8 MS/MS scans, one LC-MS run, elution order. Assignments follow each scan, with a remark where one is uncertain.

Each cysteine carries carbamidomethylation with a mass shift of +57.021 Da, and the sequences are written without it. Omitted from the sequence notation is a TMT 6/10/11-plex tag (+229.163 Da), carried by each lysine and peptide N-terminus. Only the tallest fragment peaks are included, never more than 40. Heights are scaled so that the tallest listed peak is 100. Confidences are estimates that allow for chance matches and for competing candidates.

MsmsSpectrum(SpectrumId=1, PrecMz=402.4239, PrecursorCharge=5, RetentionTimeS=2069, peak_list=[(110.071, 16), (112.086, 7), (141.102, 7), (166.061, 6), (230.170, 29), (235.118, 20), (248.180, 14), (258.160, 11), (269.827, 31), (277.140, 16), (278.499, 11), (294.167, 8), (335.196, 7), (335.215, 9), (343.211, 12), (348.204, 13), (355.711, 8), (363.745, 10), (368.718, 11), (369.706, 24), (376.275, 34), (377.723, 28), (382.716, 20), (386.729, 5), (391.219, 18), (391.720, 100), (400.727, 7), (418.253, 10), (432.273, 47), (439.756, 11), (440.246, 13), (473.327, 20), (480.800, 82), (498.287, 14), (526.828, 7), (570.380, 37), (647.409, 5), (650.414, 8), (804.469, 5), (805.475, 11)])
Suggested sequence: ERPTS[+79.9663]PAPHRPPK (tentative, 50%); else ERPT[+79.9663]SPAPHRPPK (tentative, 50%)
The site of the modification is ambiguous.
Source protein: NAD-dependent protein deacylase sirtuin-6 (SIRT6, Q8N6T7); Species: Homo sapiens
Ion assignments under the best match: b5-H3PO4^2+ (391.720) | y6^2+ (480.800) | y5^2+ (432.273) | y3 (570.380) | y1 (376.275) | whole tag (230.170) | y2 (473.327) | internal PH (235.118) | internal PHR (391.219) | imm H (110.071) | b2-NH3 (498.287) | b6-H3PO4^2+ (440.246) | b4-H2O^2+ (348.204) | b2^2+ (258.160) | y4^2+ (363.745) | internal HR (294.167) | imm R-NH3 (112.086)

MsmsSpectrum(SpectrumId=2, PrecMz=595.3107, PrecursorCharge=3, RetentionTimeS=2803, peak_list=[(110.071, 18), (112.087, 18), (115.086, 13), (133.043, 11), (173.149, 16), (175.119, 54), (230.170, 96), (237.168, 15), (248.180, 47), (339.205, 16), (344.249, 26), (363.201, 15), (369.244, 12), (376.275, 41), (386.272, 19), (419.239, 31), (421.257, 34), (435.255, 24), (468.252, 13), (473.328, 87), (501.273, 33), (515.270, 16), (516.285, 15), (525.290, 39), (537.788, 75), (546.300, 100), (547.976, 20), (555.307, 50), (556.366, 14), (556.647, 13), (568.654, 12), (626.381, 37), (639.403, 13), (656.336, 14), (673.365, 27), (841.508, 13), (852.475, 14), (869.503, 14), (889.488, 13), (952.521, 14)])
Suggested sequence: RISGPECTT[+79.9663]PK (fairly confident, 95%)
PTMs: phosphorylation on T9; Source protein: Transcription initiation factor TFIID subunit 3 (TAF3, Q5VWG9); Species: Homo sapiens; Order not shown by the fragments: I2-E6, T8-T9
Ion assignments: whole tag (230.170) | y2 (473.328) | y1 (376.275) | b4-NH3 (626.381) | b6^2+ (435.255) | b1 (386.272) | imm R-NH3 (112.087) | b7^2+ (515.270) | y2^2+ (237.168) | y3-H3PO4 (556.366) | b6-NH3 (852.475) | b6 (869.503) | a6 (841.508) | imm C(cam) (133.043)

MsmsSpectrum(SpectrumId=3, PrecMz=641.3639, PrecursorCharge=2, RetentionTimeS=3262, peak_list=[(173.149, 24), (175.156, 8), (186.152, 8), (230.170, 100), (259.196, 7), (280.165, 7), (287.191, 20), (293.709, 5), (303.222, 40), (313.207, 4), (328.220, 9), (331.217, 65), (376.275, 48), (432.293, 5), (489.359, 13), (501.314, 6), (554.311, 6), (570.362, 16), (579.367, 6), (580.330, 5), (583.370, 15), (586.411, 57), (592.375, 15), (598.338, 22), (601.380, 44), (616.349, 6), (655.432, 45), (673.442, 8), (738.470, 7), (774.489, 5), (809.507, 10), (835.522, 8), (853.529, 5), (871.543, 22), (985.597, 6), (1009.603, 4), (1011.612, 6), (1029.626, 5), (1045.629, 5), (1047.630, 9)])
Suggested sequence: T[+79.9663]PTSPLK (leaning, 75%); else TPTS[+79.9663]PLK (doubtful, 15%)
The site of the modification is ambiguous.
Ion assignments under the best match: whole tag (230.170) | y3 (586.411) | y1 (376.275) | y4-H2O (655.432) | y6 (871.543) | b4-H3PO4 (598.338) | p-H3PO4^2+ (592.375) | y2 (489.359) | y4-H2O^2+ (328.220) | y4 (673.442) | y6-H2O (853.529) | y5 (774.489)

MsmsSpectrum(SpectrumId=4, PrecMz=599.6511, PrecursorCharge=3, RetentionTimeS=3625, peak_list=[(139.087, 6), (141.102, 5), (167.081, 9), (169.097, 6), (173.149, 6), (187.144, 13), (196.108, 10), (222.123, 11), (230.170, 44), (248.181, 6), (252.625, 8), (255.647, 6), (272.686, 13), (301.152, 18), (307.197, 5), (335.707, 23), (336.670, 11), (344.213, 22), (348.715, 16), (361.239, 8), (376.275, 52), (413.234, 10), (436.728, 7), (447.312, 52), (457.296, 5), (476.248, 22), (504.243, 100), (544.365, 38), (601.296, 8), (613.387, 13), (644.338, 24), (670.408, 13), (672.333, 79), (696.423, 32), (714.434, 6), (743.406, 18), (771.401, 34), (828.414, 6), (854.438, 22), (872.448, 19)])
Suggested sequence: NCPAVTLTS[+79.9663]PAK (confident, 98%)
PTMs: phosphorylation on S9; Source protein: Transcription factor 20 (TCF20, Q9UGU0); Species: Homo sapiens; Order not shown by the fragments: L7-S9
Ion assignments: b2 (504.243) | b4 (672.333) | y1 (376.275) | y2 (447.312) | whole tag (230.170) | y3 (544.365) | b5 (771.401) | a4 (644.338) | a2 (476.248) | b6-H2O (854.438) | b1 (344.213) | b6 (872.448) | a5 (743.406) | y3^2+ (272.686) | y4-H3PO4 (613.387) | b3 (601.296) | y5-H3PO4 (714.434) | internal PA (169.097) | y4-H3PO4^2+ (307.197) | internal PA-CO (141.102)

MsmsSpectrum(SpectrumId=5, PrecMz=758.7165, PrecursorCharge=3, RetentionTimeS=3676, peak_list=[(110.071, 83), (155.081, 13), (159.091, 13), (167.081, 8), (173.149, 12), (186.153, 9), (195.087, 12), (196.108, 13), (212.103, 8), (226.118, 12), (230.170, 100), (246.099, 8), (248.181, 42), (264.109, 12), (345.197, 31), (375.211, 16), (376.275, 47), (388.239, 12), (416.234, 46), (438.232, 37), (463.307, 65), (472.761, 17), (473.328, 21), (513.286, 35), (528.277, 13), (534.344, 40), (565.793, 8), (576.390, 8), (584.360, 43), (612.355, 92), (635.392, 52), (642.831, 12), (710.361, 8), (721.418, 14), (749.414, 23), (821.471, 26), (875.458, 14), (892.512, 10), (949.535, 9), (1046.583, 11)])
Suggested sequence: DAPVHGS[+79.9663]PTGPGAWTASK (confident, 99%)
PTMs: phosphorylation on S7; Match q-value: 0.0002; Source protein: Programmed cell death protein 2-like (PDCD2L, Q9BRP1); Species: Homo sapiens; Order not shown by the fragments: G6-G10
Ion assignments: whole tag (230.170) | b4 (612.355) | imm H (110.071) | y2 (463.307) | y4 (635.392) | y1 (376.275) | b2 (416.234) | a4 (584.360) | y3 (534.344) | b7-H3PO4^2+ (438.232) | b3 (513.286) | b1 (345.197) | y5 (821.471) | b5 (749.414) | b5^2+ (375.211) | a5 (721.418) | b7-H3PO4 (875.458) | internal GP (155.081) | imm W (159.091) | b12-H3PO4^2+ (642.831) | a2 (388.239) | internal PGA (226.118) | internal HG (195.087) | y8 (1046.583) | y6 (892.512) | y7 (949.535) | b10-H3PO4^2+ (565.793) | internal GPG (212.103)

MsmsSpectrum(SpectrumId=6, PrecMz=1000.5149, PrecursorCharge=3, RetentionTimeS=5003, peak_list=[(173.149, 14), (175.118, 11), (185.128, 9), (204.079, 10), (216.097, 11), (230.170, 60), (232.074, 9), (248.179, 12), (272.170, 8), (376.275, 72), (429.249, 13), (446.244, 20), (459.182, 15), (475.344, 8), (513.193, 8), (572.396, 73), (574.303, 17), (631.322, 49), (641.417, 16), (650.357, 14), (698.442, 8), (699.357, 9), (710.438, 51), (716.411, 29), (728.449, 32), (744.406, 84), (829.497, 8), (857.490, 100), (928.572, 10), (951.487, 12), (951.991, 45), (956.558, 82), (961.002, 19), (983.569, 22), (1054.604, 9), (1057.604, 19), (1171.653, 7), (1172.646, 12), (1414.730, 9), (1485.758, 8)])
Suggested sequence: TDQGILVTNQDACALASSVSS[+79.9663]PVK (confident, 98%)
PTMs: phosphorylation on S21; Source protein: MAX gene-associated protein (MGA, Q8IWI9); Species: Homo sapiens; Order not shown by the fragments: T1-D2, Q10-D11, C13-S21
Ion assignments: b6 (857.490) | b5 (744.406) | b7 (956.558) | y3 (572.396) | y1 (376.275) | whole tag (230.170) | b4 (631.322) | y5-H3PO4 (728.449) | a5 (716.411) | b2 (446.244) | b8 (1057.604) | b3 (574.303) | y4-H3PO4 (641.417) | internal TNQD (459.182) | internal TN (216.097) | internal AC-CO (204.079) | internal AC (232.074) | b11 (1414.730) | internal AL (185.128) | y2 (475.344) | a6 (829.497) | b12 (1485.758) | b9 (1171.653)

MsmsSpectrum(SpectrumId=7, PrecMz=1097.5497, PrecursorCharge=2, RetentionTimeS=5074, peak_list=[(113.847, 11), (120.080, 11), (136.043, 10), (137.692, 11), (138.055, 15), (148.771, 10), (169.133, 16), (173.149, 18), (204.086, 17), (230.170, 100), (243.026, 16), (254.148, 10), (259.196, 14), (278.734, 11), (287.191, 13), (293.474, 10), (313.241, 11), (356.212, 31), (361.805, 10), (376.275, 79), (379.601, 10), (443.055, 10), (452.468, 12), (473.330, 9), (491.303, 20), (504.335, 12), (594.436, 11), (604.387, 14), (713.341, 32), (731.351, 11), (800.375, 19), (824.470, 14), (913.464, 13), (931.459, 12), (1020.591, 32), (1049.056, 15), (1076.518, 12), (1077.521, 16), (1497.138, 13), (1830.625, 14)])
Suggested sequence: GSGQGDS[+79.9663]LYPVGYLDK (leaning, 70%); else GS[+79.9663]GQGDSLYPVGYLDK (doubtful, 25%)
The site of the modification is ambiguous.
Source protein: ER membrane protein complex subunit 4 (EMC4, Q5J8M3); Species: Homo sapiens
Ion assignments under the best match: whole tag (230.170) | y1 (376.275) | y7 (1020.591) | b6-H2O (713.341) | b2-H2O (356.212) | y2 (491.303) | b7-H3PO4 (800.375) | y3 (604.387) | y5 (824.470) | a1 (259.196) | b8-H3PO4 (913.464) | b1 (287.191) | b9-H3PO4 (1076.518) | b6 (731.351) | internal PVG (254.148)

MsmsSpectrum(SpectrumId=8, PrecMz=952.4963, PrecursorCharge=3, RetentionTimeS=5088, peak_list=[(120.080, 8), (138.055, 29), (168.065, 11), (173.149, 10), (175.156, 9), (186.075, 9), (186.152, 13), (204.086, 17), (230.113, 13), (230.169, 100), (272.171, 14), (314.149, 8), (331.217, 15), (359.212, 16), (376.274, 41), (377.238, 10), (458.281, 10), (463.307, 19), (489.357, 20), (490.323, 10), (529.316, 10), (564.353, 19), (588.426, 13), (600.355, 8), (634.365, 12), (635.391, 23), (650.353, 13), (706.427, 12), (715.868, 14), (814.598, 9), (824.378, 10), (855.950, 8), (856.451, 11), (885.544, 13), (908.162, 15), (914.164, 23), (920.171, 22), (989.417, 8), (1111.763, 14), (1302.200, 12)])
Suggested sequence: TS[+79.9663]SEEEDSRREEPSLLLVLK (tentative, 40%); else TSS[+79.9663]EEEDSRREEPSLLLVLK (tentative, 40%); else T[+79.9663]SSEEEDSRREEPSLLLVLK (doubtful, 5%)
The site of the modification is ambiguous.
Source protein: Inositol hexakisphosphate and diphosphoinositol-pentakisphosphate kinase 2 (PPIP5K2, O43314); Species: Homo sapiens
Ion assignments under the best match: whole tag (230.169) | y1 (376.274) | y2 (489.357) | b1 (331.217) | y8 (1111.763) | y3 (588.426) | y5 (814.598) | b7-H3PO4 (989.417)

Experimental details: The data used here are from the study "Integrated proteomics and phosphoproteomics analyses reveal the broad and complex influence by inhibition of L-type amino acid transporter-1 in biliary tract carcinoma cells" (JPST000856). The sample was taken from Homo sapiens. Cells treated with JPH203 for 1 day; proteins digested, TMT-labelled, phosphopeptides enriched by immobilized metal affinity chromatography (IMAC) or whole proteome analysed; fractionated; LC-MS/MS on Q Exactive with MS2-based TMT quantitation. Sample details: strain: HuCCT1; material: biliary tract cancer cells; extract: IMAC phosphopeptide enrichment. Digestion of the proteins employed trypsin. The mass spectrometer used for acquisition was Q Exactive.